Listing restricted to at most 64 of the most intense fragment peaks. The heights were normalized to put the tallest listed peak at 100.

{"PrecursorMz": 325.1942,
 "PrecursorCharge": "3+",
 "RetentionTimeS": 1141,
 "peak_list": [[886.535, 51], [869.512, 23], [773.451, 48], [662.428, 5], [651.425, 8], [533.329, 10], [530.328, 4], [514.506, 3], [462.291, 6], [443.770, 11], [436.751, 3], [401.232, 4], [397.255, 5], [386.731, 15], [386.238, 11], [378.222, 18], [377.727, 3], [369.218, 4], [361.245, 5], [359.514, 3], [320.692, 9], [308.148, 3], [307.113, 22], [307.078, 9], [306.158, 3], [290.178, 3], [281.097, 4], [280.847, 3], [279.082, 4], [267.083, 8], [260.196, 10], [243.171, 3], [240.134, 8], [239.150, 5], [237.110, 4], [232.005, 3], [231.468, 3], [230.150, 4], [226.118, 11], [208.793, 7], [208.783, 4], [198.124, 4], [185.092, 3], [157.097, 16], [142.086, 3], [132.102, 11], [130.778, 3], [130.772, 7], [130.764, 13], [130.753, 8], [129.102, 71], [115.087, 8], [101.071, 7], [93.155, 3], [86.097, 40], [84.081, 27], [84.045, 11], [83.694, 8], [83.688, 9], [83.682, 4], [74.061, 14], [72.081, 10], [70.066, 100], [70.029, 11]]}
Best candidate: SPQKATTKL [confident, 99%]
Molecular formula: C42H76N12O14
Backbone bonds with an ion: 7 of 8
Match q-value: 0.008
Organism: Homo sapiens
Observed mass: 972.561 Da
Order taken from the database: Q3-K4
Identified fragments:
ion	m/z
y1+	132.102
y2+	260.196
y3+	361.245
y4+	462.291
y5+	533.329
y8+	886.535
y8++	443.770
b2+	185.092
y2-NH3+	243.171
y7-H2O++	386.238
y7-NH3++	386.731
y8-NH3+	869.512
a2+	157.097
internal-PQ-CO	198.124
internal-PQ	226.118
internal-TK	230.150
imm. P	70.066
imm. T	74.061
imm. Q-NH3	84.045
imm. K-NH3	84.081
imm. L/I	86.097
imm. Q	101.071

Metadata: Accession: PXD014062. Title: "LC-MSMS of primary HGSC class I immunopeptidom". The sample was prepared from Homo sapiens. Tumor homogenized in CHAPS lysis buffer; MHC class I peptides immunoprecipitated with W6/32 antibody beads, dried; nano-LC C18 56-min gradient on Q Exactive HF, data-dependent top-20 MS/MS. Conditions of this sample: material: ovarian tumor tissue; clinical group: high-grade serous ovarian carcinoma; extract: MHC class I immunoprecipitated peptides (W6/32). Note that the peptides were measured with no protease digestion. The mass spectrometer was Q Exactive HF.